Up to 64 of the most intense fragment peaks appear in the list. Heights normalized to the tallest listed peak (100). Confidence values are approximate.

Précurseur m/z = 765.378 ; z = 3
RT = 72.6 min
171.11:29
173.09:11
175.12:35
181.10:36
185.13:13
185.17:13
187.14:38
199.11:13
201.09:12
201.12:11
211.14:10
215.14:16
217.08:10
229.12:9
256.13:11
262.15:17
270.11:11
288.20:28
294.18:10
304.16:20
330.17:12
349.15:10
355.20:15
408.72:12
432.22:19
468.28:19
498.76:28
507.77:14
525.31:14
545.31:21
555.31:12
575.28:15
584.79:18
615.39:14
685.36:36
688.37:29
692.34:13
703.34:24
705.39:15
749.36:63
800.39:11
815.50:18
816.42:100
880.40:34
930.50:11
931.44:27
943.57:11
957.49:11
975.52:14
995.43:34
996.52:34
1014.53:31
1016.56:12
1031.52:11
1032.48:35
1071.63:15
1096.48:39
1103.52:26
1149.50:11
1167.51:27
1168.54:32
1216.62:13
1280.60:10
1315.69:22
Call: IPSAVGYQPTLATDMGM(+15.99)LQER - confident
Molecular formula: C98H160N26O33S2
Monoisotopic mass: 2293.1083 Da
Matched intensity: 56%
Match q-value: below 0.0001
Source protein: ATP synthase subunit beta (Esi_0327_0021, D7FXG1)
Observed mass: 2293.112 Da
Fragment assignments:
171.11:29 int AV
173.09:11 int AT
175.12:35 y1
181.10:36 int PT-H2O
185.13:13 int LA
185.17:13 none
187.14:38 none
199.11:13 int PT
201.09:12 none
201.12:11 none
211.14:10 b2
215.14:16 none
217.08:10 int TD
229.12:9 none
256.13:11 int PSA
262.15:17 none
270.11:11 none
288.20:28 none
294.18:10 none
304.16:20 y2
330.17:12 none
349.15:10 int GYQ
355.20:15 int PSAV
408.72:12 none
432.22:19 y3
468.28:19 b5
498.76:28 none
507.77:14 none
525.31:14 b6
545.31:21 y4
555.31:12 none
575.28:15 int PSAVGY
584.79:18 none
615.39:14 none
685.36:36 y6-CH4SO
688.37:29 b7
692.34:13 y5
703.34:24 none
705.39:15 none
749.36:63 y6
800.39:11 none
815.50:18 none
816.42:100 none
880.40:34 y7
930.50:11 none
931.44:27 y8-CH4SO
943.57:11 none
957.49:11 none
975.52:14 none
995.43:34 y8
996.52:34 b10-H2O
1014.53:31 b10
1016.56:12 none
1031.52:11 none
1032.48:35 y9-CH4SO
1071.63:15 none
1096.48:39 y9
1103.52:26 y10-CH4SO
1149.50:11 y10-H2O
1167.51:27 y10
1168.54:32 none
1216.62:13 none
1280.60:10 y11
1315.69:22 none
Likely co-fragmented peptide: TIDEGAQSIVLDLR [z=2] - b2 215.14, y2 288.20, b3 330.17, y5 615.39, y7 815.50, y8 943.57, y12 1315.69

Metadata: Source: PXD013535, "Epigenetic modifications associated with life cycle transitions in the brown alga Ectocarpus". Sample species: Ectocarpus siliculosus. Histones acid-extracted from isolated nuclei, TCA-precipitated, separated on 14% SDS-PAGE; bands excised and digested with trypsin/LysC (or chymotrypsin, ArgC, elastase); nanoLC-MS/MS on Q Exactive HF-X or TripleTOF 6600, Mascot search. Recorded for this sample: strain: Ec32; material: histones from isolated nuclei; extract: acid-extracted histones, SDS-PAGE gel band, protease digest. Digestion was done with trypsin. The measurements used Q Exactive HF-X as the mass spectrometer and HCD for fragmentation.